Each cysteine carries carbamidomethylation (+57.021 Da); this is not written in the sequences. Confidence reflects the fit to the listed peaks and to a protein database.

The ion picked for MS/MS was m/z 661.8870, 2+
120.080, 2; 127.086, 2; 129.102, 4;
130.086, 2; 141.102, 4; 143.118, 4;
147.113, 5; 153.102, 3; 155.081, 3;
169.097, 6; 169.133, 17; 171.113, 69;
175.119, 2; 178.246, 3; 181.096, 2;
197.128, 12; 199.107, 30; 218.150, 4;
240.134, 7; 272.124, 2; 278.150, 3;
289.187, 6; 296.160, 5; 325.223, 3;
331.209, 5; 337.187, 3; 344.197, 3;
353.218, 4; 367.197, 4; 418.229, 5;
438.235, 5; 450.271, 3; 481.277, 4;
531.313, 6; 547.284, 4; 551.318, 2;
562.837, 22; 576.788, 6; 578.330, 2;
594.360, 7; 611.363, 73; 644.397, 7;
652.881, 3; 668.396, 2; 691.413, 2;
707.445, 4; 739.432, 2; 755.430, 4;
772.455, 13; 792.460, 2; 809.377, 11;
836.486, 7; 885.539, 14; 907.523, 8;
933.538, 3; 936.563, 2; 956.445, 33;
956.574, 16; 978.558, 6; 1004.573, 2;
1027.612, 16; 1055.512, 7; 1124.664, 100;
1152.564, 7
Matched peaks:
147.113 → y1 +K
218.150 → y2 +A
289.187 → y3 +A
418.229 → y4 +E
531.313 → y5 +L
644.397 → y6 +L
772.455 → y7 +Q
885.539 → y8 +I
956.574 → y9 +A
1027.612 → y10 +A
1124.664 → y11 +P
562.837 → y11++
611.363 → y12++ +P
199.107 → b2 +TP
296.160 → b3 +P
367.197 → b4 +A
438.235 → b5 +A
551.318 → b6 +I
792.460 → b8 +QL
129.102 → y1-H2O
130.086 → y1-NH3
755.430 → y7-NH3
181.096 → b2-H2O
278.150 → b3-H2O
171.113 → a2
652.881 → precursor-H2O++
141.102 → int. PA-CO
169.097 → int. PA
240.134 → int. PAA
272.124 → int. EAA
337.187 → int. PPAA
353.218 → int. PAAI
450.271 → int. PPAAI
481.277 → int. PAAIQ
578.330 → int. PPAAIQ
594.360 → int. PAAIQL
Leading candidate: TPPAAIQLLEAAK [99%]
Modified residues: none
Precursor error: -0.8 ppm
Explained intensity: 74%
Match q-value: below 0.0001

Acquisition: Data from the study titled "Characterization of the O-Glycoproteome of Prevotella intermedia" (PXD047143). The sample was taken from Prevotella intermedia ATCC 25611 = DSM 20706. The sample: strain: ATCC 25611. Enzyme: trypsin. Which instrument? Orbitrap Fusion Lumos.